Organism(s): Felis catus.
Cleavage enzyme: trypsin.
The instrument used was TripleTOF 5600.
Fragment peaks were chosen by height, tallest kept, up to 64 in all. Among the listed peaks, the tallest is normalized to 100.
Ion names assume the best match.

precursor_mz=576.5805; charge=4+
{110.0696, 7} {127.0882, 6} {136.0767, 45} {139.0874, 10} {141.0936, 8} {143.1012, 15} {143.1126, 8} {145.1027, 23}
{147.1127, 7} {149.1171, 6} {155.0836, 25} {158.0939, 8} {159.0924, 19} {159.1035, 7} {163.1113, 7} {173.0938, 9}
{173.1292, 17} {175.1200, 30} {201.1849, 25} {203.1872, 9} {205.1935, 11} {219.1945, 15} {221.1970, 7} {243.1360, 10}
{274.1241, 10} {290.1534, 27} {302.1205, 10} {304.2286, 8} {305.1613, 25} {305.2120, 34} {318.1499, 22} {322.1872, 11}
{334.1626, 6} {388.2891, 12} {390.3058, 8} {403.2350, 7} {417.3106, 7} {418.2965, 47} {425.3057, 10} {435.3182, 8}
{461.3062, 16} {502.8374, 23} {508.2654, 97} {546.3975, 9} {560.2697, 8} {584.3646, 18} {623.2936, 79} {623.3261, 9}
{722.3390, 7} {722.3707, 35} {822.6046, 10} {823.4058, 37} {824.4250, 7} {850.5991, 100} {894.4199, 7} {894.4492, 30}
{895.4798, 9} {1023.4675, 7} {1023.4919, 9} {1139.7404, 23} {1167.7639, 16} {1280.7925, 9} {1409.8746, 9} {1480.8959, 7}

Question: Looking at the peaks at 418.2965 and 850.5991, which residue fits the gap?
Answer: A difference of 432.3026 is observed; it matches lysine (K) with an iTRAQ 8-plex tag, residue mass 432.3003.

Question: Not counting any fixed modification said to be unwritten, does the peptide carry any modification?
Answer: Yes, record an iTRAQ 8-plex tag on the N-terminus and an iTRAQ 8-plex tag on K2.

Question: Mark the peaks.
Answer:
175.1200: y_1+ +R
322.1872: y_2+ +F
508.2654: y_3+ +W
623.2936: y_4+ +D
722.3707: y_5+ +V
823.4058: y_6+ +T
894.4492: y_7+ +A
1023.4919: y_8+ +E
418.2965: b_1+ +[iTRAQ8plex]-L
850.5991: b_2+ +K[iTRAQ8plex]
502.8374: b_4++ +PG
584.3646: b_5++ +Y
1409.8746: b_7+ +LE
1480.8959: b_8+ +A
158.0939: y_1-NH3+
305.1613: y_2-NH3+
560.2697: y_9-NH3++
390.3058: a_1+
822.6046: a_2+
173.0938: internal AT
243.1360: internal LE
136.0767: Y immonium
159.0924: W immonium
305.2120: cleaved tag

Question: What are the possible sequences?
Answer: {"[iTRAQ8plex]-LK[iTRAQ8plex]PGYLEATVDWFR": "firm"}

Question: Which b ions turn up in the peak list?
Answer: b1, b2, b4, b5, b7 and b8.

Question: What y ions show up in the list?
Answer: y1, y2, y3, y4, y5, y6, y7 and y8.